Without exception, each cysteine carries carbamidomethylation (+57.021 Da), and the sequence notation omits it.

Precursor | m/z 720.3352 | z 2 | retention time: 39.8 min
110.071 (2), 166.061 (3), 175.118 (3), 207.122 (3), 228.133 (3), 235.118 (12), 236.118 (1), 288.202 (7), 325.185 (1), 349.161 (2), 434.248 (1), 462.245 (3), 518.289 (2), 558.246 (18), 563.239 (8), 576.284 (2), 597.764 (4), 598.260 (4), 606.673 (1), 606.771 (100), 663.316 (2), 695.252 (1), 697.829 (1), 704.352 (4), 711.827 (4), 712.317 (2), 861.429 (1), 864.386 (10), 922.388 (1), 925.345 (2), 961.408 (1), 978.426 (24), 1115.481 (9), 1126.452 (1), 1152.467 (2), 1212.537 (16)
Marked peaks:
606.77,y10²⁺
978.43,y8
558.25,y9²⁺
1212.54,y10
235.12,internal PH
864.39,y7
1115.48,y9
288.20,y2
704.35,y6
598.26,y10-NH3²⁺
711.83,p-NH3²⁺
597.76,y10-H2O²⁺
207.12,internal PH-CO
175.12,y1
462.25,b5
228.13,b3
663.32,y11²⁺
518.29,y4
1152.47,b11
110.07,imm(H)
349.16,internal PHN
576.28,b6
961.41,y8-NH3
325.19,b4
695.25,internal PHNCGE
922.39,b9
434.25,a5
Interpretation: GGIPHNCGETELR (prob. 0.99)
Modified residues: only the fixed ones
Molecular formula: C58H94N20O21S
Calculated mass: 1438.6623 Da
Precursor mass error: -4.5 ppm
Share of listed intensity explained: 92%
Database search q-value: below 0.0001
Protein: DAZ-associated protein 1 (DAZAP1, Q96EP5)
Protein positions: 118-130

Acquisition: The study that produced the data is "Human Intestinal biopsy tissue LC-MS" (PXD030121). Species: Homo sapiens. The sample: material: colon biopsy tissue; clinical group: severe ulcerative colitis; treatment: none (no infliximab history). The protease here was trypsin. Fragment spectra were generated by HCD and measured on Orbitrap Exploris 480.